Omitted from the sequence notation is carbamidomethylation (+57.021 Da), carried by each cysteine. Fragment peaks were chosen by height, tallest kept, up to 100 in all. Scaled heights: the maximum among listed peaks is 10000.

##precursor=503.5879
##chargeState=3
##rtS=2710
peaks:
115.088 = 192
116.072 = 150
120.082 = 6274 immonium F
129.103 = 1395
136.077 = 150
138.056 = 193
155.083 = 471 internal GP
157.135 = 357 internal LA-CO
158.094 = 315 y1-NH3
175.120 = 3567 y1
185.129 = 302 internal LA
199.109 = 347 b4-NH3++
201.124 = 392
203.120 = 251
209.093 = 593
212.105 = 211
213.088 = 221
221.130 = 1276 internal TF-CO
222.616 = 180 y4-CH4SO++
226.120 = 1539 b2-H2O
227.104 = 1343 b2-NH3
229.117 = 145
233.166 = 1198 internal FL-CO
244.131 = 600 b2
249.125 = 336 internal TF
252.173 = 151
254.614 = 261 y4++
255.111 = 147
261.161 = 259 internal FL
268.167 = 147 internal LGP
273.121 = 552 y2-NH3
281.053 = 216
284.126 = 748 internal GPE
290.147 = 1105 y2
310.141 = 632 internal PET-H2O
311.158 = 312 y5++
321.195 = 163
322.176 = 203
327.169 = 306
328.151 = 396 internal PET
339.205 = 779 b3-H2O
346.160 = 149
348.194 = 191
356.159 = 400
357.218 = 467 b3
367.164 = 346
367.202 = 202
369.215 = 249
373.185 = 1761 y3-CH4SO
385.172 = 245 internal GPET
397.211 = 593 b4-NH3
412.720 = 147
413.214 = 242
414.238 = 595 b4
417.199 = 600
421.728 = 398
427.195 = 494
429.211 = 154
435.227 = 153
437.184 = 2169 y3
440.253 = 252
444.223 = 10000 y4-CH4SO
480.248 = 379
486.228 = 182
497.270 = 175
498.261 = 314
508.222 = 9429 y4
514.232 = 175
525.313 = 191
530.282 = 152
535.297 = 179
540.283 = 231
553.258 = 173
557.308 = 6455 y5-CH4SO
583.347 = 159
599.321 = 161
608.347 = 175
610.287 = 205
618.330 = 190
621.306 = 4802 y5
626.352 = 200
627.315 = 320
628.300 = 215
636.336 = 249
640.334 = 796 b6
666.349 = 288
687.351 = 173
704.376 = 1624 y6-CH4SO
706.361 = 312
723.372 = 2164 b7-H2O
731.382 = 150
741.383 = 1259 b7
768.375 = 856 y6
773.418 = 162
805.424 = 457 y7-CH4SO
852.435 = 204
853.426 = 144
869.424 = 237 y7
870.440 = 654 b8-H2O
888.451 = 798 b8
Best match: DKLGPETFLAM[Oxidation]DR
Match probability: 0.99
Molecular formula: C65H105N17O22S; Calculated mass: 1507.7341 Da; Precursor mass error: +5.2 ppm; Protein match: Alkaline phosphatase, germ cell type (ALPG, P10696); Residues the ladder does not order: D1-K2, P5-E6

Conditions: The specimen is from Homo sapiens. Peptides were generated by digestion with trypsin. Precursor fragmentation: HCD.